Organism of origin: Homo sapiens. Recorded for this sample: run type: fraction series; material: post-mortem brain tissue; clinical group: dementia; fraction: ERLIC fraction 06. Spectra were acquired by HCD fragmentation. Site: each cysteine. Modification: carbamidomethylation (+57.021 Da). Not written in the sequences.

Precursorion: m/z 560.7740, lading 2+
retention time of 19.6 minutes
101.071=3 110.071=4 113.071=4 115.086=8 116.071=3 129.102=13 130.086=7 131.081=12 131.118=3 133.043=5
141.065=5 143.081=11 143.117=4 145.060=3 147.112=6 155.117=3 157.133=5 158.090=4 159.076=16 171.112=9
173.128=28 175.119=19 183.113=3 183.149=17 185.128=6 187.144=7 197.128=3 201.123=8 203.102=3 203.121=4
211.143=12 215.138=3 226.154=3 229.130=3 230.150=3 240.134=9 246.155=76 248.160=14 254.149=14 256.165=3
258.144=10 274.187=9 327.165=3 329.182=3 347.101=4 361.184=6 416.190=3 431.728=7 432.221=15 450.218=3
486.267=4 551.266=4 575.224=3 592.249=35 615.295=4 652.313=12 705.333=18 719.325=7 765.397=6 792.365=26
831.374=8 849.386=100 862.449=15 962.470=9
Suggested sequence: ASIGSLCADAR (99%)
Mods: only the fixed ones | Chemical formula: C44H77N15O17S | Monoisotopic mass: 1119.5343 Da | Precursor mass error: -0.7 ppm | Intensity explained: 67% | Protein match: Myelin proteolipid protein (PLP1, P60201) | Position in protein: 195-205 | Organism: Homo sapiens | Observed mass: 1119.533 Da | Residues whose order the peaks leave open: A1-S2
Explained peaks:
101.071=3[?] 110.071=4[?] 113.071=4[?] 115.086=8[?] 116.071=3[?] 129.102=13[?] 130.086=7[?] 131.081=12[a2] 131.118=3[?] 133.043=5[immonium C(cam)]
141.065=5[b2-H2O] 143.081=11[?] 143.117=4[IG-CO internal] 145.060=3[GS internal] 147.112=6[?] 155.117=3[?] 157.133=5[?] 158.090=4[y1-NH3] 159.076=16[b2] 171.112=9[IG internal]
173.128=28[SI-CO internal] 175.119=19[y1] 183.113=3[SI-H2O internal] 183.149=17[?] 185.128=6[?] 187.144=7[?] 197.128=3[?] 201.123=8[SI internal] 203.102=3[?] 203.121=4[?]
211.143=12[?] 215.138=3[?] 226.154=3[?] 229.130=3[y2-NH3] 230.150=3[?] 240.134=9[SIG-H2O internal] 246.155=76[y2] 248.160=14[?] 254.149=14[b3-H2O] 256.165=3[?]
258.144=10[SIG internal] 274.187=9[?] 327.165=3[?] 329.182=3[b4] 347.101=4[CAD internal] 361.184=6[y3] 416.190=3[y8-H2O++] 431.728=7[?] 432.221=15[y4] 450.218=3[?]
486.267=4[?] 551.266=4[?] 575.224=3[y5-NH3] 592.249=35[y5] 615.295=4[?] 652.313=12[?] 705.333=18[y6] 719.325=7[?] 765.397=6[?] 792.365=26[y7]
831.374=8[y8-H2O] 849.386=100[y8] 862.449=15[?] 962.470=9[y9]